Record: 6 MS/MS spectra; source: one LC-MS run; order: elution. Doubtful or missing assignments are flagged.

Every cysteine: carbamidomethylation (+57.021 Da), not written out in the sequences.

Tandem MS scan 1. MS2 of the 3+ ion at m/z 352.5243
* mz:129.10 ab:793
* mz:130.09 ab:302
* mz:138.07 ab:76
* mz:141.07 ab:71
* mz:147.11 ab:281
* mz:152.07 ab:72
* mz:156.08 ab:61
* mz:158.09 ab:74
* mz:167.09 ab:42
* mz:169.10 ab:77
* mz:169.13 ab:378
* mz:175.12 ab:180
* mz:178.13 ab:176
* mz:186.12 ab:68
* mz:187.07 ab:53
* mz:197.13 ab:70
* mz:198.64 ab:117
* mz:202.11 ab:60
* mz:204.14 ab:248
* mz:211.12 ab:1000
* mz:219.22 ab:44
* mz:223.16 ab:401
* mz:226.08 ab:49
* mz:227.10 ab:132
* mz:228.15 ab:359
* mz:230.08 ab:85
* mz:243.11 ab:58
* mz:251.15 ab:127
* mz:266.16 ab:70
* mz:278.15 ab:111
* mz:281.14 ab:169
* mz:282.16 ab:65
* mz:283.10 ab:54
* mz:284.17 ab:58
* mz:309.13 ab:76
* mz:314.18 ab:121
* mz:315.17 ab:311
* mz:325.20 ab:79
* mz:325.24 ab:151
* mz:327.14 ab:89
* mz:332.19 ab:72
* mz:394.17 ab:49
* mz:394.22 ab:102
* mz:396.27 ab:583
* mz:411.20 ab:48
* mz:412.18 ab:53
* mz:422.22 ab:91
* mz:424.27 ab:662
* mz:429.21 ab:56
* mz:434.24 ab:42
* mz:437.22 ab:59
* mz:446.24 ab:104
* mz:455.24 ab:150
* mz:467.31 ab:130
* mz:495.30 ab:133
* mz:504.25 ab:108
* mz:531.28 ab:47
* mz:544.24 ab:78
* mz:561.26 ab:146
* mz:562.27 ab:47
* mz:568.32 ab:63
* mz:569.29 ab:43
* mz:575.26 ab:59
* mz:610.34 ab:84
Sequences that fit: {"ARPVADNQGK": "secure, 99%"}
Modified residues: none
Calculated mass: 1054.5520 Da
Matched peaks:
* mz:129.10 ab:793 = y1-H2O
* mz:130.09 ab:302 = y1-NH3
* mz:138.07 ab:76 = n/a
* mz:141.07 ab:71 = n/a
* mz:147.11 ab:281 = y1
* mz:152.07 ab:72 = n/a
* mz:156.08 ab:61 = n/a
* mz:158.09 ab:74 = n/a
* mz:167.09 ab:42 = n/a
* mz:169.10 ab:77 = n/a
* mz:169.13 ab:378 = int(PV-CO)
* mz:175.12 ab:180 = n/a
* mz:178.13 ab:176 = n/a
* mz:186.12 ab:68 = y2-H2O
* mz:187.07 ab:53 = int(AD)
* mz:197.13 ab:70 = int(PV)
* mz:198.64 ab:117 = n/a
* mz:202.11 ab:60 = n/a
* mz:204.14 ab:248 = y2
* mz:211.12 ab:1000 = b2-NH3
* mz:219.22 ab:44 = n/a
* mz:223.16 ab:401 = n/a
* mz:226.08 ab:49 = n/a
* mz:227.10 ab:132 = n/a
* mz:228.15 ab:359 = b2
* mz:230.08 ab:85 = int(DN)
* mz:243.11 ab:58 = int(NQ)
* mz:251.15 ab:127 = n/a
* mz:266.16 ab:70 = n/a
* mz:278.15 ab:111 = n/a
* mz:281.14 ab:169 = y5++
* mz:282.16 ab:65 = n/a
* mz:283.10 ab:54 = n/a
* mz:284.17 ab:58 = n/a
* mz:309.13 ab:76 = n/a
* mz:314.18 ab:121 = y3-H2O
* mz:315.17 ab:311 = y3-NH3
* mz:325.20 ab:79 = b3
* mz:325.24 ab:151 = n/a
* mz:327.14 ab:89 = n/a
* mz:332.19 ab:72 = y3
* mz:394.17 ab:49 = n/a
* mz:394.22 ab:102 = n/a
* mz:396.27 ab:583 = a4
* mz:411.20 ab:48 = n/a
* mz:412.18 ab:53 = n/a
* mz:422.22 ab:91 = n/a
* mz:424.27 ab:662 = b4
* mz:429.21 ab:56 = y4-NH3
* mz:434.24 ab:42 = n/a
* mz:437.22 ab:59 = n/a
* mz:446.24 ab:104 = y4
* mz:455.24 ab:150 = b9++
* mz:467.31 ab:130 = a5
* mz:495.30 ab:133 = b5
* mz:504.25 ab:108 = n/a
* mz:531.28 ab:47 = n/a
* mz:544.24 ab:78 = y5-NH3
* mz:561.26 ab:146 = y5
* mz:562.27 ab:47 = n/a
* mz:568.32 ab:63 = n/a
* mz:569.29 ab:43 = n/a
* mz:575.26 ab:59 = n/a
* mz:610.34 ab:84 = b6

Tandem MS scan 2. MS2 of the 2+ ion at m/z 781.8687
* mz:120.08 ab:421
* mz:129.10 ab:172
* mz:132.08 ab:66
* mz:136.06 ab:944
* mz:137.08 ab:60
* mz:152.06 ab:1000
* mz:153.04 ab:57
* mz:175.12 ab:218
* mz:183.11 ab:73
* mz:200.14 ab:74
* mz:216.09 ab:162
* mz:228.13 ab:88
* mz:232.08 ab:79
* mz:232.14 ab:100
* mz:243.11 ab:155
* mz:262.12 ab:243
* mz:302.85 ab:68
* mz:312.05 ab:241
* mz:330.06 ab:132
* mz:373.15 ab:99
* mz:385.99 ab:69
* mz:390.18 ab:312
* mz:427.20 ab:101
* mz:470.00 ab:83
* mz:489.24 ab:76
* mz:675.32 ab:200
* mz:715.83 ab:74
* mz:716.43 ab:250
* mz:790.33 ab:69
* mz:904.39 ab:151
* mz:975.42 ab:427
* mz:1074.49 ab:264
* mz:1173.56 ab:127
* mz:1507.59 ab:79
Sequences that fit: {"FNQVVANDNSANNR": "secure, 99%"}
Modified residues: none
Calculated mass: 1561.7233 Da
Matched peaks:
* mz:120.08 ab:421 = imm. F
* mz:129.10 ab:172 = n/a
* mz:132.08 ab:66 = n/a
* mz:136.06 ab:944 = n/a
* mz:137.08 ab:60 = n/a
* mz:152.06 ab:1000 = n/a
* mz:153.04 ab:57 = n/a
* mz:175.12 ab:218 = y1
* mz:183.11 ab:73 = n/a
* mz:200.14 ab:74 = n/a
* mz:216.09 ab:162 = n/a
* mz:228.13 ab:88 = n/a
* mz:232.08 ab:79 = n/a
* mz:232.14 ab:100 = n/a
* mz:243.11 ab:155 = n/a
* mz:262.12 ab:243 = b2
* mz:302.85 ab:68 = n/a
* mz:312.05 ab:241 = n/a
* mz:330.06 ab:132 = n/a
* mz:373.15 ab:99 = b3-NH3
* mz:385.99 ab:69 = n/a
* mz:390.18 ab:312 = b3
* mz:427.20 ab:101 = n/a
* mz:470.00 ab:83 = n/a
* mz:489.24 ab:76 = b4
* mz:675.32 ab:200 = y6
* mz:715.83 ab:74 = n/a
* mz:716.43 ab:250 = n/a
* mz:790.33 ab:69 = y7
* mz:904.39 ab:151 = y8
* mz:975.42 ab:427 = y9
* mz:1074.49 ab:264 = y10
* mz:1173.56 ab:127 = y11
* mz:1507.59 ab:79 = n/a

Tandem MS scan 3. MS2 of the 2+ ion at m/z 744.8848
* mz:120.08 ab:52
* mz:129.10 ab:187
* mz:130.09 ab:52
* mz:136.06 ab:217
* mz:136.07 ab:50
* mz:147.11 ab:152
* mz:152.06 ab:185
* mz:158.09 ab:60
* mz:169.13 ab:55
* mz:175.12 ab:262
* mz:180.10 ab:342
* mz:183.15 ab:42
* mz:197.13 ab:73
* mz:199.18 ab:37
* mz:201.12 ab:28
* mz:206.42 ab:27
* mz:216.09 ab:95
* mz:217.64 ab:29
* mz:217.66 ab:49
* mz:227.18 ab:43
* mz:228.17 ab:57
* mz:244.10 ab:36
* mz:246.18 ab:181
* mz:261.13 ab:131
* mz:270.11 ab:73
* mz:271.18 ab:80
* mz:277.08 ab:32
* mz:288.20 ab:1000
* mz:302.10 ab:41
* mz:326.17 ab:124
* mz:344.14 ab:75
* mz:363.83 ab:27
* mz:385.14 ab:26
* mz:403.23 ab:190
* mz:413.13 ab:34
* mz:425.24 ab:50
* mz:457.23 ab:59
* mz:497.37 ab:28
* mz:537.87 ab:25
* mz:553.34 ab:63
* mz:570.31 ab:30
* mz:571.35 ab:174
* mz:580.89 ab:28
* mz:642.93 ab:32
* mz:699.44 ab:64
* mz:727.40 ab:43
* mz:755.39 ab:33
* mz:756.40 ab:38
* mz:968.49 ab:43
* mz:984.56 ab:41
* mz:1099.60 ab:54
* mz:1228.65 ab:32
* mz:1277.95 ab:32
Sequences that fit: not identified

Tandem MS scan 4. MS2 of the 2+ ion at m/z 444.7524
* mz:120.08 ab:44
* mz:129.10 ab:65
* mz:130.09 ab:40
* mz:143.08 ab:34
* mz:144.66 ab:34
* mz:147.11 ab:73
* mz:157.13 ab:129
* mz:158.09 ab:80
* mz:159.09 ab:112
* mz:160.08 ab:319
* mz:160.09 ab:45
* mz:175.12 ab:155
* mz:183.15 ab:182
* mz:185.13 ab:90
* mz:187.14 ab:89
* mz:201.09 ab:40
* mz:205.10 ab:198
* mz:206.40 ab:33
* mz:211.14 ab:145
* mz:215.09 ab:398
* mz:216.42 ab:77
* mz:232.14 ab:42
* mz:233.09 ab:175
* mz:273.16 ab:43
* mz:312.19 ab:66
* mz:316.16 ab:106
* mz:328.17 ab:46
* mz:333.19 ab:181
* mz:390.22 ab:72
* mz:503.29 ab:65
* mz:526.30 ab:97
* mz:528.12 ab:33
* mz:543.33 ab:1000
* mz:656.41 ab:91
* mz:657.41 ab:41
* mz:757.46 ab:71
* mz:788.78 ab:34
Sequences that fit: {"MTIPLTGR": "secure, 99%"}
Modified residues: none
Calculated mass: 887.4899 Da
Matched peaks:
* mz:120.08 ab:44 = n/a
* mz:129.10 ab:65 = n/a
* mz:130.09 ab:40 = n/a
* mz:143.08 ab:34 = n/a
* mz:144.66 ab:34 = n/a
* mz:147.11 ab:73 = n/a
* mz:157.13 ab:129 = n/a
* mz:158.09 ab:80 = y1-NH3
* mz:159.09 ab:112 = n/a
* mz:160.08 ab:319 = n/a
* mz:160.09 ab:45 = n/a
* mz:175.12 ab:155 = y1
* mz:183.15 ab:182 = int(IP-CO)
* mz:185.13 ab:90 = n/a
* mz:187.14 ab:89 = n/a
* mz:201.09 ab:40 = n/a
* mz:205.10 ab:198 = a2
* mz:206.40 ab:33 = n/a
* mz:211.14 ab:145 = int(IP)
* mz:215.09 ab:398 = b2-H2O
* mz:216.42 ab:77 = n/a
* mz:232.14 ab:42 = y2
* mz:233.09 ab:175 = b2
* mz:273.16 ab:43 = n/a
* mz:312.19 ab:66 = int(TIP)
* mz:316.16 ab:106 = y3-NH3
* mz:328.17 ab:46 = b3-H2O
* mz:333.19 ab:181 = y3
* mz:390.22 ab:72 = n/a
* mz:503.29 ab:65 = n/a
* mz:526.30 ab:97 = y5-NH3
* mz:528.12 ab:33 = n/a
* mz:543.33 ab:1000 = y5
* mz:656.41 ab:91 = y6
* mz:657.41 ab:41 = n/a
* mz:757.46 ab:71 = y7
* mz:788.78 ab:34 = n/a

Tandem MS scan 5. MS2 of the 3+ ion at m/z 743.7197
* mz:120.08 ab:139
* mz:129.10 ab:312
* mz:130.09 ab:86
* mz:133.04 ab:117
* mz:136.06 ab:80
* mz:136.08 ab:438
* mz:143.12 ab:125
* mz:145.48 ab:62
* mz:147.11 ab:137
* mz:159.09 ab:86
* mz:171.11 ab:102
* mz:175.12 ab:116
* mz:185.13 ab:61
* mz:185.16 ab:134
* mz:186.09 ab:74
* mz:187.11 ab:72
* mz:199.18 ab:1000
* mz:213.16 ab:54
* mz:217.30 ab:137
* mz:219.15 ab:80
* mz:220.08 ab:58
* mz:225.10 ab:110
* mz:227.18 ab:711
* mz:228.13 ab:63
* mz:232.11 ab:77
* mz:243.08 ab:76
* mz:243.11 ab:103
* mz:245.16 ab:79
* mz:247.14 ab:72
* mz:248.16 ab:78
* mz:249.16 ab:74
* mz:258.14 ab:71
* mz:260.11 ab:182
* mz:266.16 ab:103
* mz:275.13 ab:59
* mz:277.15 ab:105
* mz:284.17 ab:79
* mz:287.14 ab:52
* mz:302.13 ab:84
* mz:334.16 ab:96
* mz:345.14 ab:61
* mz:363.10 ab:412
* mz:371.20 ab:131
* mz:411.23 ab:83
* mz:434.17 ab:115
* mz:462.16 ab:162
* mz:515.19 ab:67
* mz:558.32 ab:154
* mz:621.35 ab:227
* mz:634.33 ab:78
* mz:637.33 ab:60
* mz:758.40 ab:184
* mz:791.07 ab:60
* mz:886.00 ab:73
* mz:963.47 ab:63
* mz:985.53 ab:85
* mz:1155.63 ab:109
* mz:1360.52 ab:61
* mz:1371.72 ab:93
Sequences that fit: {"LLVCSDVASEGINLHHLSHK": "probable, 90%"}
Modified residues: only the fixed ones
Calculated mass: 2228.1372 Da
Matched peaks:
* mz:120.08 ab:139 = n/a
* mz:129.10 ab:312 = y1-H2O
* mz:130.09 ab:86 = y1-NH3
* mz:133.04 ab:117 = imm. C(cam)
* mz:136.06 ab:80 = n/a
* mz:136.08 ab:438 = n/a
* mz:143.12 ab:125 = n/a
* mz:145.48 ab:62 = n/a
* mz:147.11 ab:137 = y1
* mz:159.09 ab:86 = n/a
* mz:171.11 ab:102 = n/a
* mz:175.12 ab:116 = n/a
* mz:185.13 ab:61 = n/a
* mz:185.16 ab:134 = n/a
* mz:186.09 ab:74 = n/a
* mz:187.11 ab:72 = n/a
* mz:199.18 ab:1000 = a2
* mz:213.16 ab:54 = n/a
* mz:217.30 ab:137 = n/a
* mz:219.15 ab:80 = n/a
* mz:220.08 ab:58 = n/a
* mz:225.10 ab:110 = n/a
* mz:227.18 ab:711 = b2
* mz:228.13 ab:63 = n/a
* mz:232.11 ab:77 = n/a
* mz:243.08 ab:76 = n/a
* mz:243.11 ab:103 = n/a
* mz:245.16 ab:79 = n/a
* mz:247.14 ab:72 = n/a
* mz:248.16 ab:78 = n/a
* mz:249.16 ab:74 = n/a
* mz:258.14 ab:71 = int(VAS)
* mz:260.11 ab:182 = n/a
* mz:266.16 ab:103 = y2-H2O
* mz:275.13 ab:59 = n/a
* mz:277.15 ab:105 = n/a
* mz:284.17 ab:79 = y2
* mz:287.14 ab:52 = n/a
* mz:302.13 ab:84 = int(SDV)
* mz:334.16 ab:96 = n/a
* mz:345.14 ab:61 = n/a
* mz:363.10 ab:412 = int(CSD)
* mz:371.20 ab:131 = y3
* mz:411.23 ab:83 = n/a
* mz:434.17 ab:115 = n/a
* mz:462.16 ab:162 = int(VCSD)
* mz:515.19 ab:67 = n/a
* mz:558.32 ab:154 = n/a
* mz:621.35 ab:227 = y5
* mz:634.33 ab:78 = y11-NH3++
* mz:637.33 ab:60 = n/a
* mz:758.40 ab:184 = y6
* mz:791.07 ab:60 = n/a
* mz:886.00 ab:73 = n/a
* mz:963.47 ab:63 = n/a
* mz:985.53 ab:85 = y8
* mz:1155.63 ab:109 = y10
* mz:1360.52 ab:61 = n/a
* mz:1371.72 ab:93 = y12

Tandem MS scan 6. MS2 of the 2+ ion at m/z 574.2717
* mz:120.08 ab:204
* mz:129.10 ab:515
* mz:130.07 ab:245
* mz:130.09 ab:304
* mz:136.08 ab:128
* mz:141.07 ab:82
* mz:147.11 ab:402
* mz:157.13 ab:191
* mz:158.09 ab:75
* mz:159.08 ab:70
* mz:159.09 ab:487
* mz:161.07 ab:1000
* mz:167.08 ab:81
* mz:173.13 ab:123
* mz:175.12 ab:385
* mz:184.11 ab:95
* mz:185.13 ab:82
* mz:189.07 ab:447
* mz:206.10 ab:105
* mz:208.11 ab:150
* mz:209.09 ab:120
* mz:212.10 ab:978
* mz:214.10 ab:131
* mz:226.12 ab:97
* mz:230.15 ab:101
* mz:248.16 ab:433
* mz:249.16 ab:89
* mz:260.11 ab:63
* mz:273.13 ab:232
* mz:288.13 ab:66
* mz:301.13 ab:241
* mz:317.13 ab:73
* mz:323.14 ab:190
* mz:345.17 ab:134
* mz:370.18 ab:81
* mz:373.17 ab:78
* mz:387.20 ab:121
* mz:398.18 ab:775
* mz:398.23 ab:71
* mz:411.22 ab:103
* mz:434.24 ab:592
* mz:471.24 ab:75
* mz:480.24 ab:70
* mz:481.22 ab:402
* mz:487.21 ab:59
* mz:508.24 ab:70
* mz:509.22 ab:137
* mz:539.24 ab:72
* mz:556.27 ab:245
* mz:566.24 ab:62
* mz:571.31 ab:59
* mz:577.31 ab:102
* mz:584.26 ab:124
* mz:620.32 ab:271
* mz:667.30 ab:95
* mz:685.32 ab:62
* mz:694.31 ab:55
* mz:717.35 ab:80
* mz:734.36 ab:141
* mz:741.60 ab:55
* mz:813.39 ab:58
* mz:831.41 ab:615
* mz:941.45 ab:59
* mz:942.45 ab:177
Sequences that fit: {"GMQPNWWTK": "secure, 99%"}
Modified residues: none
Calculated mass: 1146.5280 Da
Matched peaks:
* mz:120.08 ab:204 = n/a
* mz:129.10 ab:515 = y1-H2O
* mz:130.07 ab:245 = n/a
* mz:130.09 ab:304 = y1-NH3
* mz:136.08 ab:128 = n/a
* mz:141.07 ab:82 = n/a
* mz:147.11 ab:402 = y1
* mz:157.13 ab:191 = n/a
* mz:158.09 ab:75 = n/a
* mz:159.08 ab:70 = n/a
* mz:159.09 ab:487 = imm. W
* mz:161.07 ab:1000 = a2
* mz:167.08 ab:81 = n/a
* mz:173.13 ab:123 = n/a
* mz:175.12 ab:385 = n/a
* mz:184.11 ab:95 = int(PN-CO)
* mz:185.13 ab:82 = n/a
* mz:189.07 ab:447 = b2
* mz:206.10 ab:105 = n/a
* mz:208.11 ab:150 = n/a
* mz:209.09 ab:120 = n/a
* mz:212.10 ab:978 = int(PN)
* mz:214.10 ab:131 = n/a
* mz:226.12 ab:97 = int(QP)
* mz:230.15 ab:101 = y2-H2O
* mz:248.16 ab:433 = y2
* mz:249.16 ab:89 = n/a
* mz:260.11 ab:63 = int(MQ)
* mz:273.13 ab:232 = int(NW-CO)
* mz:288.13 ab:66 = int(WT)
* mz:301.13 ab:241 = int(NW)
* mz:317.13 ab:73 = b3
* mz:323.14 ab:190 = n/a
* mz:345.17 ab:134 = int(WW-CO)
* mz:370.18 ab:81 = n/a
* mz:373.17 ab:78 = int(WW)
* mz:387.20 ab:121 = n/a
* mz:398.18 ab:775 = int(PNW)
* mz:398.23 ab:71 = n/a
* mz:411.22 ab:103 = n/a
* mz:434.24 ab:592 = y3
* mz:471.24 ab:75 = y7-H2O++
* mz:480.24 ab:70 = y7++
* mz:481.22 ab:402 = n/a
* mz:487.21 ab:59 = int(NWW)
* mz:508.24 ab:70 = n/a
* mz:509.22 ab:137 = n/a
* mz:539.24 ab:72 = n/a
* mz:556.27 ab:245 = n/a
* mz:566.24 ab:62 = n/a
* mz:571.31 ab:59 = n/a
* mz:577.31 ab:102 = n/a
* mz:584.26 ab:124 = int(PNWW)
* mz:620.32 ab:271 = y4
* mz:667.30 ab:95 = n/a
* mz:685.32 ab:62 = n/a
* mz:694.31 ab:55 = n/a
* mz:717.35 ab:80 = n/a
* mz:734.36 ab:141 = y5
* mz:741.60 ab:55 = n/a
* mz:813.39 ab:58 = n/a
* mz:831.41 ab:615 = y6
* mz:941.45 ab:59 = n/a
* mz:942.45 ab:177 = y7-NH3

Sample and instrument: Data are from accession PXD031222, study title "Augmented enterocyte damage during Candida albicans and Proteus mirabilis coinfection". Species in the dataset: Candida albicans and Proteus mirabilis HI4320. The study asks why coinfection of enterocytes with Candida albicans and Proteus mirabilis causes more host cell damage than either microbe alone. For proteomics, P. mirabilis was grown in plain cell culture medium (KBM) or in Candida-conditioned KBM (CCM) for 5 h. Bacterial pellets (proteome) and supernatants (secretome) were analysed to compare hemolysin HpmA abundance. Conditions of this sample: strain: HI4320; medium: KBM cell culture medium; treatment: none (unconditioned medium); time: 5 h. Proteins were proteolysed with trypsin. Instrument | Q Exactive HF.